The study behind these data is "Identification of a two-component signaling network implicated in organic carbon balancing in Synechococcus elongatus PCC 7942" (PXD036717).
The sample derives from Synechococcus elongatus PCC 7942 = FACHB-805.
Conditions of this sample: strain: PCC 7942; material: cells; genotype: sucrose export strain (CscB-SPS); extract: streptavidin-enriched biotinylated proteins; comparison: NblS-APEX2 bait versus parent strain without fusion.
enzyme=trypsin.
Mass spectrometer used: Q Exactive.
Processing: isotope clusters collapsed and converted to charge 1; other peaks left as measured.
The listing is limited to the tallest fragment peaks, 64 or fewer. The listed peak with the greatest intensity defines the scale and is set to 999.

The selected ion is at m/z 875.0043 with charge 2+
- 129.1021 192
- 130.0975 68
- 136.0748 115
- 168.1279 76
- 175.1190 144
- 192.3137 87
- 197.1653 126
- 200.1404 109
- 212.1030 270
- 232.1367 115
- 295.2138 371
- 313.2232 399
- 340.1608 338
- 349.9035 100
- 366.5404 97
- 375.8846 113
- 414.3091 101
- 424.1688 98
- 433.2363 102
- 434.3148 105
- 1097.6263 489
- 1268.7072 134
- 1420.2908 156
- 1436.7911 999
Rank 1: KAIPNQPLTGEALLQR (0.90)
Modified residues: none
Formula: C77H133N23O23
Theoretical neutral mass: 1747.9945 Da
Mass error: -0.2 ppm
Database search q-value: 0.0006
Order not fixed by the main ion series: K1-A2, P4-Q6, P7-Q15
Annotated peaks:
175.1190  y1
1097.6263  y10
1436.7911  y13
200.1404  b2
313.2232  b3
295.2138  b3-H2O
212.1030  int. PN
340.1608  int. PNQ